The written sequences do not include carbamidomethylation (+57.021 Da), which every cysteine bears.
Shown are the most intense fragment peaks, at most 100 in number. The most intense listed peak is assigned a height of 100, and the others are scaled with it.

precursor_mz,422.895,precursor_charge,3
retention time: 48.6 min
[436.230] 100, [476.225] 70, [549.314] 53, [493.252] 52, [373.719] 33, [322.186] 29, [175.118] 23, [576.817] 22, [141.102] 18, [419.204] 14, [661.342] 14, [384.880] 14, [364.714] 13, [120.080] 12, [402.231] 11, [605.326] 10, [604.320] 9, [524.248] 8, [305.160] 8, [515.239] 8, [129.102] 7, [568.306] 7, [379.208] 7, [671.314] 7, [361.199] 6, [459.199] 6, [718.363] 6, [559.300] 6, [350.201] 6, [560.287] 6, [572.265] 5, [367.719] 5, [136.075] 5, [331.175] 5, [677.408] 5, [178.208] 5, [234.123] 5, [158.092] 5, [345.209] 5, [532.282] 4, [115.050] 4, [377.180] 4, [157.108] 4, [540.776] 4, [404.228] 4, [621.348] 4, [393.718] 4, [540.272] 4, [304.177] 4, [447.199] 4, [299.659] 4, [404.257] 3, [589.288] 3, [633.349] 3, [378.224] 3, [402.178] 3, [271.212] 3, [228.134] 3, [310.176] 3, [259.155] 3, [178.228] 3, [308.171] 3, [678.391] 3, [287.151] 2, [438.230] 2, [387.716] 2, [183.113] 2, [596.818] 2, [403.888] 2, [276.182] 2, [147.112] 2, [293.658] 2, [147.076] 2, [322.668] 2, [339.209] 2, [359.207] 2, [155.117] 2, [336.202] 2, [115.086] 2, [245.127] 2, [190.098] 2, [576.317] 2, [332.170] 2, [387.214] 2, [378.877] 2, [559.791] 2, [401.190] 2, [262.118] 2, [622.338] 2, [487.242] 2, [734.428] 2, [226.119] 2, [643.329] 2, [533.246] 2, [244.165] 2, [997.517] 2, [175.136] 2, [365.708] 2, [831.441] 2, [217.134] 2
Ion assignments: 175.12 y1 +R; 322.19 y2 +F; 436.23 y3 +N; 549.31 y4 +L; 304.18 b2 +RF; 361.20 b3 +G; 476.23 b4 +D; 718.36 b5 +K(gg); 831.44 b6 +L; 157.11 y1-H2O; 158.09 y1-NH3; 305.16 y2-NH3; 419.20 y3-NH3; 532.28 y4-NH3; 387.72 y5-NH3++; 287.15 b2-NH3; 459.20 b4-NH3; 276.18 a2; 228.13 int(LN); 234.12 int(NF-CO); 262.12 int(NF); 120.08 F immonium
Rank 1: RFGDK(gg)LNFR
Posterior probability: 99%
Chemical formula: C56H87N19O15
Monoisotopic mass: 1265.6629 Da
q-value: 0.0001
From protein: Phorbol-12-myristate-13-acetate-induced protein 1 (PMAIP1, Q13794)
Organism: Homo sapiens
Precursor neutral mass: 1265.663 Da

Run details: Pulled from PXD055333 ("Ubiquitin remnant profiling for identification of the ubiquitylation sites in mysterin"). Taxonomy: Homo sapiens. Experimental condition: strain: HEK293T; material: cells; genotype: mysterin RZ finger mutant (H4509A) overexpression; extract: K-ε-GG ubiquitin remnant peptide enrichment. The protease used was trypsin. Setup: Orbitrap Fusion Lumos, HCD.